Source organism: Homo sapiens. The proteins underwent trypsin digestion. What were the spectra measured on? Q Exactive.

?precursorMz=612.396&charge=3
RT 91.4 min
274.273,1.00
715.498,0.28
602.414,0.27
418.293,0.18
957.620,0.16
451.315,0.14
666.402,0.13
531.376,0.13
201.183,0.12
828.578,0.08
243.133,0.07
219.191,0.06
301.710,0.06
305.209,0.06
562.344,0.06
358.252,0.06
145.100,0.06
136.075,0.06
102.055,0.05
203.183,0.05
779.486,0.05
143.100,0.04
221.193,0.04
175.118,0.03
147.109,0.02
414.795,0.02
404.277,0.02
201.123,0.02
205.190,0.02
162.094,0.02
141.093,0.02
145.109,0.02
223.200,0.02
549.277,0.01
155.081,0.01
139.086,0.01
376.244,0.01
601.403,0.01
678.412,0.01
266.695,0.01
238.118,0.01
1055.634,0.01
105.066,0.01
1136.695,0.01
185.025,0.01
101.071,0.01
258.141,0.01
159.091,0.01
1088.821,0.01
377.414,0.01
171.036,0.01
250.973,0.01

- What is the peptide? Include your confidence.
  1) [+304.2054]-LIALLEVLSQK[+304.2054], probability 99%

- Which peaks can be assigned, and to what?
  [(451.315, "y1"), (666.402, "y3"), (779.486, "y4"), (418.293, "b1"), (531.376, "b2"), (602.414, "b3"), (715.498, "b4"), (828.578, "b5"), (957.620, "b6"), (562.344, "y2-NH3"), (201.123, "int(LS)"), (243.133, "int(LE)"), (101.071, "immonium Q"), (102.055, "immonium E"), (305.209, "intact tag")]

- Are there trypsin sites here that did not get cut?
  No missed cleavages.